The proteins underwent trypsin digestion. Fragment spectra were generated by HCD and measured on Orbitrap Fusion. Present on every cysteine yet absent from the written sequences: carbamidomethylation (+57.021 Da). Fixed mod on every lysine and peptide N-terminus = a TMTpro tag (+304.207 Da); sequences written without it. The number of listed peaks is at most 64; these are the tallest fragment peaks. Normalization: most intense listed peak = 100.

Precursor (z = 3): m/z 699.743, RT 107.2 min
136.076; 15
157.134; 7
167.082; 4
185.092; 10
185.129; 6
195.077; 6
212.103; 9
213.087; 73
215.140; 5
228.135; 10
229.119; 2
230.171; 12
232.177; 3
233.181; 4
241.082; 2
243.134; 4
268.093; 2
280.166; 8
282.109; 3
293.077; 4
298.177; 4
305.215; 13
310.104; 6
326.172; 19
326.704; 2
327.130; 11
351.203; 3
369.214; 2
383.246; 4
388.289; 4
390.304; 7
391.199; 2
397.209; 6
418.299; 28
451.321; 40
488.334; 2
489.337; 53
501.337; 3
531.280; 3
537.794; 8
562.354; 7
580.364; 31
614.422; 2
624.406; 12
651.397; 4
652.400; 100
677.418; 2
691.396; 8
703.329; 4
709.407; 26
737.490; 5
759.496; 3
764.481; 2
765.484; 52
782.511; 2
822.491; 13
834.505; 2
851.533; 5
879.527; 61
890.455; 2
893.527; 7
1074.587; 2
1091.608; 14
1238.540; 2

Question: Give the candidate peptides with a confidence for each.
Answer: LAYINPDLALEEK
Confidence: almost certain

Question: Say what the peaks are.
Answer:
451.321: y1+
580.364: y2+
709.407: y3+
822.491: y4+
893.527: y5+
418.299: b1+
489.337: b2+
652.400: b3+
765.484: b4+
879.527: b5+
1091.608: b7+
562.354: y2-H2O+
691.396: y3-H2O+
1074.587: b7-NH3+
390.304: a1+
624.406: a3+
737.490: a4+
851.533: a5+
157.134: internal-LA-CO
185.092: internal-PD-CO
185.129: internal-LA
212.103: internal-NP
213.087: internal-PD
215.140: internal-LE-CO
228.135: internal-IN
229.119: internal-DL
243.134: internal-LE
326.172: internal-PDL
327.130: internal-NPD
391.199: internal-YIN
397.209: internal-PDLA
136.076: Y immonium
305.215: cleaved tag

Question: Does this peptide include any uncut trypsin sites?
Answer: Missed sites: 0.

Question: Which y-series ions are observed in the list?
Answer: y1, y2, y3, y4 and y5.

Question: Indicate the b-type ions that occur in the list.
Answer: b1, b2, b3, b4, b5 and b7.